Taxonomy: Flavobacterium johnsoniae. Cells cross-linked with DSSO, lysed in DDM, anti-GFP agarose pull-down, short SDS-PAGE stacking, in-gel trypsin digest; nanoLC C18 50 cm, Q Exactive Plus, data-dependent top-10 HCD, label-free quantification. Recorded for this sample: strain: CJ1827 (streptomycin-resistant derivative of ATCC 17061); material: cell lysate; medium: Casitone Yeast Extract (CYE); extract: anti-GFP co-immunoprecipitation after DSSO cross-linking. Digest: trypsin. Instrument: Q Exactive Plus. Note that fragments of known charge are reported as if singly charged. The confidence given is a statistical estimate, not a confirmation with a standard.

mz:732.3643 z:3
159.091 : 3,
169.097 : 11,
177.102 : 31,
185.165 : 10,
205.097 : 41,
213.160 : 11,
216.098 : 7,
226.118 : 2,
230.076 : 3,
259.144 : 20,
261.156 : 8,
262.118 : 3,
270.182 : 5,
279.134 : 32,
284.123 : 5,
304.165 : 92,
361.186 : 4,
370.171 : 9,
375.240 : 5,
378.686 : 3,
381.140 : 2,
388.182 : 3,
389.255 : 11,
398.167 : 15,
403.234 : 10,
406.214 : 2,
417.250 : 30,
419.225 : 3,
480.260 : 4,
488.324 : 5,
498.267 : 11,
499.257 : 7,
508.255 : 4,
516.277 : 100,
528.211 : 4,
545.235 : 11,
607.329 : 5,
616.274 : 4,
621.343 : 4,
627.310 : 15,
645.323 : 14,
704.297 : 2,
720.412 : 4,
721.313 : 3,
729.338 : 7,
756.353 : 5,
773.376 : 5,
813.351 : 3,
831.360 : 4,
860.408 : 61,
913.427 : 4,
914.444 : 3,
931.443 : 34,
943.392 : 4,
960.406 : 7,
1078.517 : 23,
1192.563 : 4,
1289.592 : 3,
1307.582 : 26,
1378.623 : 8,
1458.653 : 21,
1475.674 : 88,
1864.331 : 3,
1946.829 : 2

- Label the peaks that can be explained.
  y2 at 261.156 | y4 at 419.225 | y5 at 516.277 | y6 at 645.323 | y7 at 773.376 | y8 at 860.408 | y9 at 931.443 | y10 at 1078.517 | y11 at 1192.563 | y12 at 1307.582 | y13 at 1378.623 | y14 at 1475.674 | b2 at 205.097 | b3 at 304.165 | b4 at 417.250 | b7 at 720.412 | y5-H2O at 498.267 | y6-H2O at 627.310 | y7-NH3 at 756.353 | y14-NH3 at 1458.653 | y14-H2O 2+ at 729.338 | a2 at 177.102 | a4 at 389.255 | internal-PA at 169.097 | internal-VI-CO at 185.165 | internal-VI at 213.160 | internal-SQ at 216.098 | internal-N(+0.98)N at 230.076 | internal-NF at 262.118 | internal-IVG at 270.182 | internal-PAN(+0.98) at 284.123 | internal-PGTN at 370.171 | internal-PAN(+0.98)N at 398.167 | internal-PAN(+0.98)NF at 545.235 | internal-PAN(+0.98)NFA at 616.274

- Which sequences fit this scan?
  1) GFVIVGFPAN(+0.98)NFASQEPGTNK - 0.90
2) GFVIVGFPANN(+0.98)FASQEPGTNK - 0.10

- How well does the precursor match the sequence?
  Theoretical m/z = 732.3638, thus error = +0.7 ppm.